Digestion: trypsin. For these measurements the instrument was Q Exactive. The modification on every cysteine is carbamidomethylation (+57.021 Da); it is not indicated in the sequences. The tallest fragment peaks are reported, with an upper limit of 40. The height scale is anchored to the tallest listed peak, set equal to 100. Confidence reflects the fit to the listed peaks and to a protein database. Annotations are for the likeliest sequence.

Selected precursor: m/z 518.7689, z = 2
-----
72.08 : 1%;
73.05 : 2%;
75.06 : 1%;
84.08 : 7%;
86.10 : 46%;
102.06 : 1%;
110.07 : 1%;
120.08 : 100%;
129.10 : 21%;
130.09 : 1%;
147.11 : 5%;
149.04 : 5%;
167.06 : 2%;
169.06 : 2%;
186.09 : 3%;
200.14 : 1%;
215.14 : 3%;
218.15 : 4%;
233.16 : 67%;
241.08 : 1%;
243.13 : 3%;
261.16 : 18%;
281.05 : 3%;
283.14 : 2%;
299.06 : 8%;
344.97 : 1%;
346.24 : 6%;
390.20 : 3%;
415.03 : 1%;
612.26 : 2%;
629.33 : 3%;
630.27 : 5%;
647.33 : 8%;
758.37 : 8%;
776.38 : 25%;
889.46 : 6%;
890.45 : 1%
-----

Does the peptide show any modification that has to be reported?
No.

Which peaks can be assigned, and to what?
{"y1+ +K": 147.11, "y2+ +A": 218.15, "y3+ +K": 346.24, "y6+ +EGD": 647.33, "y7+ +E": 776.38, "y8+ +L": 889.46, "b2+ +FL": 261.16, "b3+ +E": 390.20, "y1-H2O+": 129.10, "y1-NH3+": 130.09, "y2-H2O+": 200.14, "y6-H2O+": 629.33, "y7-H2O+": 758.37, "a2+": 233.16, "LE-CO internal": 215.14, "LE internal": 243.13, "imm(K-NH3)": 84.08, "imm(L/I)": 86.10, "imm(E)": 102.06, "imm(F)": 120.08}

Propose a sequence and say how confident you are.
FLEEGDKAK
Confidence: very high, 99%

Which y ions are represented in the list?
y1, y2, y3, y6, y7 and y8.